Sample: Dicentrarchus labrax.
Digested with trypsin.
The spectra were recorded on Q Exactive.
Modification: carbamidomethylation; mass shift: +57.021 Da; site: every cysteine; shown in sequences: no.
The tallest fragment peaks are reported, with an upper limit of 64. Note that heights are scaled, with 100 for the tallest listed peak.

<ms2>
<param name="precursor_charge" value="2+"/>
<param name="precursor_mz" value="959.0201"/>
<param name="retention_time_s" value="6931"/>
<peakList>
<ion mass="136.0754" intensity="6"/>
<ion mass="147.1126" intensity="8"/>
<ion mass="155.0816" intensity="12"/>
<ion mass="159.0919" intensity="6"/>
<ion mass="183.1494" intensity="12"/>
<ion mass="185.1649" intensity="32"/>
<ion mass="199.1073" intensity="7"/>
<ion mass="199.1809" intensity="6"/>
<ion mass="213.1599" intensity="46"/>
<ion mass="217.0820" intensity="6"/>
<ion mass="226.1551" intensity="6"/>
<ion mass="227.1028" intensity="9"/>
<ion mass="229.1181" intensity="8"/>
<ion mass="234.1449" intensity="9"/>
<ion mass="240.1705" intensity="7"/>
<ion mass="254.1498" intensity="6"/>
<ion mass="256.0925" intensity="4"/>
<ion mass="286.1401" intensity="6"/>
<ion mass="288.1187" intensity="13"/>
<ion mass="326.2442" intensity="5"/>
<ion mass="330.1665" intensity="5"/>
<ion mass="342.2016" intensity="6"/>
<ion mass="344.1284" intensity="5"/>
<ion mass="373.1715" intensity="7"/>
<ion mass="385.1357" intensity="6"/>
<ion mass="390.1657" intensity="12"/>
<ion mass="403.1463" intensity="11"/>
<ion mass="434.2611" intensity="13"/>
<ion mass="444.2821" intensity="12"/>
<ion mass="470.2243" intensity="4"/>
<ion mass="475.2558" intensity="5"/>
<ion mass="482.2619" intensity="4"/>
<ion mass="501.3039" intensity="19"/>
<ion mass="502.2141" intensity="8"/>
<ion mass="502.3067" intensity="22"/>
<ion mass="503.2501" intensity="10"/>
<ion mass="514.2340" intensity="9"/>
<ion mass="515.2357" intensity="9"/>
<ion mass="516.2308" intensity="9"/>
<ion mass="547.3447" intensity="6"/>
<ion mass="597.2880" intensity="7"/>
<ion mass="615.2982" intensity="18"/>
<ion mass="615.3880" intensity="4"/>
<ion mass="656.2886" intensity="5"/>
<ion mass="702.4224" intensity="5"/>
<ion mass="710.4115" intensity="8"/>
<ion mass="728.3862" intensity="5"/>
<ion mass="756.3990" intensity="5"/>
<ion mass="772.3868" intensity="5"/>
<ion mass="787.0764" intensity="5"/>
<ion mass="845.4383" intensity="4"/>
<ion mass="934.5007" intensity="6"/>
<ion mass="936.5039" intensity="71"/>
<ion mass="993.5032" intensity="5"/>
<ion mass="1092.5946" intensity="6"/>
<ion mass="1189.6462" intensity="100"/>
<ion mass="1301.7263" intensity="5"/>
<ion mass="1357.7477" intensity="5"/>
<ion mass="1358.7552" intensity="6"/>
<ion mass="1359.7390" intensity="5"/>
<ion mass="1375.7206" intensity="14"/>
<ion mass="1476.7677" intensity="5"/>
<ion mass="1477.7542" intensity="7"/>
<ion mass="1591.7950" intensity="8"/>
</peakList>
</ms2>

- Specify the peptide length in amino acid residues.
  18 residues.

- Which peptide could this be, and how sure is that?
  VLIDTGEPGVPEYISSLK 0.90

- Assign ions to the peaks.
  y1 147.1126
y4 434.2611
y5 547.3447
y6 710.4115
y8 936.5039
y10 1092.5946
y11 1189.6462
y13 1375.7206
y14 1476.7677
y15 1591.7950
b2 213.1599
b3 326.2442
b7 728.3862
a2 185.1649
internal PG 155.0816
internal EP-CO 199.1073
internal DT 217.0820
internal EP 227.1028
internal ID 229.1181
internal PGV 254.1498
internal TGE 288.1187
internal IDT 330.1665
internal LID 342.2016
internal PEY 390.1657
internal DTGE 403.1463
internal PEYI 503.2501
Y immonium 136.0754

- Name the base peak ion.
  The ion observed at m/z 1189.6462 is y11. It represents the last 11 residues (PGVPEYISSLK), charge 1+.

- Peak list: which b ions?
  b2, b3 and b7.

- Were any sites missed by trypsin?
  No.